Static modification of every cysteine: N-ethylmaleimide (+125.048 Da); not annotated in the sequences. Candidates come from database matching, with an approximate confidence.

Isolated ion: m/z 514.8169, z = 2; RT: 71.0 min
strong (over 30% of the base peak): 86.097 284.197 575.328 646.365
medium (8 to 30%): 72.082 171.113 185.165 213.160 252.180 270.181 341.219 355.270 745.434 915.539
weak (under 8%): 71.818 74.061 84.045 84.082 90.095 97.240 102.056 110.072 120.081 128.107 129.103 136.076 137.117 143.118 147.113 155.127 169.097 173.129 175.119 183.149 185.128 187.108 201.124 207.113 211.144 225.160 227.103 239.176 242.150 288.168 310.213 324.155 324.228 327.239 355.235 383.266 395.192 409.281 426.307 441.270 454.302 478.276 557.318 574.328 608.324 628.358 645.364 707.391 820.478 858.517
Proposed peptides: {"LGLVAPPEPK(+8)": "99%"}
Modifications: a heavy SILAC label on K10
Precursor error: +3.4 ppm
Explained intensity: 80%
Measured neutral mass: 1027.619 Da
Stretches of unproven order: P7-E8
Assignments: immonium L/I 86.097; y5+ 575.328; y6+ 646.365; b3+ 284.197; y7+ 745.434; b2+ 171.113; y2+ 252.180; y9+ 915.539; immonium V 72.082; int(GLVA) 341.219; int(LV-CO) 185.165; a4+ 355.270; int(GLV) 270.181; int(LV) 213.160; int(PPE) 324.155; y4+ 478.276; a2+ 143.118; int(APPE) 395.192; y1-H2O+ 137.117; y5++ 288.168; b4+ 383.266; a5+ 426.307; y5-H2O+ 557.318; immonium E 102.056; y6-H2O+ 628.358; y8+ 858.517; immonium E-H2O 84.045; y1+ 155.127; int(AP) 169.097; b5+ 454.302; int(PE) 227.103

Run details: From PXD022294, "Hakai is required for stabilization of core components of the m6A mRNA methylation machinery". Species of origin: Drosophila melanogaster. Sample conditions: strain: S2R+; material: cells; silac mix: Hakai knockdown (heavy) vs lacZ control knockdown (light), forward. Digestion of the proteins employed trypsin. Mass spectrometer: Q Exactive Plus. Fragmentation method: HCD.